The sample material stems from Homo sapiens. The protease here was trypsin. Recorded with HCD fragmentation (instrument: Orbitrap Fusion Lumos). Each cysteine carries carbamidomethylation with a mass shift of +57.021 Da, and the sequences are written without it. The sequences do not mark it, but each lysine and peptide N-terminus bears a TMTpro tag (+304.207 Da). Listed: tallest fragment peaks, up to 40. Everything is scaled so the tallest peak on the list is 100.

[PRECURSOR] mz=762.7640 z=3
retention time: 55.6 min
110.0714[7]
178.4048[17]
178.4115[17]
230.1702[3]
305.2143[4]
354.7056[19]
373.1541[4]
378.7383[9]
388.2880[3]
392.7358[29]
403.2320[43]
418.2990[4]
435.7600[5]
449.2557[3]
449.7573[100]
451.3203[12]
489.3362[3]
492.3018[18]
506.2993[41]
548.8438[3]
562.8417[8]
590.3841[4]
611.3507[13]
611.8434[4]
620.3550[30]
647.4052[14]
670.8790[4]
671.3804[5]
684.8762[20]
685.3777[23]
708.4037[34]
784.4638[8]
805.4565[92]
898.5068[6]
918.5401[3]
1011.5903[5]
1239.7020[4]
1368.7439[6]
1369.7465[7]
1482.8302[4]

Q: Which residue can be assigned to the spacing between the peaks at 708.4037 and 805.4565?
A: The spacing of 97.0528 matches proline (P), whose residue mass is 97.0528.

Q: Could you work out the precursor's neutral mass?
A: From (m/z − 1.00728) × 3 we get 2285.270 Da.

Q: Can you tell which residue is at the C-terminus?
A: The residue is lysine (K).

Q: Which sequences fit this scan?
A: IATGHNIIDELPPCK, 0.99

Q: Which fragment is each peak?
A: y1 = 451.3203; y2 = 611.3507; y3 = 708.4037; y3++ = 354.7056; y4 = 805.4565; y4++ = 403.2320; y5 = 918.5401; b1 = 418.2990; b2 = 489.3362; b3 = 590.3841; b4 = 647.4052; b5 = 784.4638; b5++ = 392.7358; b6 = 898.5068; b6++ = 449.7573; b7 = 1011.5903; b7++ = 506.2993; b8++ = 562.8417; b9 = 1239.7020; b9++ = 620.3550; b10 = 1368.7439; b10++ = 684.8762; b9-NH3++ = 611.8434; imm(H) = 110.0714; intact tag = 305.2143; b10++ isotope = 685.3777; b10 isotope = 1369.7465

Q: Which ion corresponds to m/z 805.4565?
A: That's y4 at m/z 805.4565, in other words the last 4 residues (PPCK), charge 1+.

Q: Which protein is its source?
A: Synaptophysin-like protein 1 (SYPL1, Q16563), residues 180 to 194.

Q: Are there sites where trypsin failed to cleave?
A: Missed cleavages: none.